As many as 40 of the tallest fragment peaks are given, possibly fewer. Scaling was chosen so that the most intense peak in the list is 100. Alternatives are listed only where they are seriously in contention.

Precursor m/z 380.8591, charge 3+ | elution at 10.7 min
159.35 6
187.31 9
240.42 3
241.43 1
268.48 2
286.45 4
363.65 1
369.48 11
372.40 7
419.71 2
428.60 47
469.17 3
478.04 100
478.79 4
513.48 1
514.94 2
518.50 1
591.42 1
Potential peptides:
#1 DAVTYTEHAK(+6), medium
Neutral mass: 1139.555 Da
Peak assignments: y5+ at 591.42; y7++ at 428.60; y8++ at 478.04; b2+ at 187.31; b3+ at 286.45; y8-H2O++ at 469.17; a2+ at 159.35

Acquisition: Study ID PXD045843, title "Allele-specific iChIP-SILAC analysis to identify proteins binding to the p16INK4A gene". The sample was obtained from Homo sapiens. Experimental condition: strain: HCT116; material: cells; treatment: anti-FLAG immunoprecipitation (iChIP of p16INK4A locus). Digested with trypsin. Fragment spectra were generated by CID and measured on LTQ Orbitrap Velos. Low-resolution MS/MS; allow 0.5 m/z on fragment masses.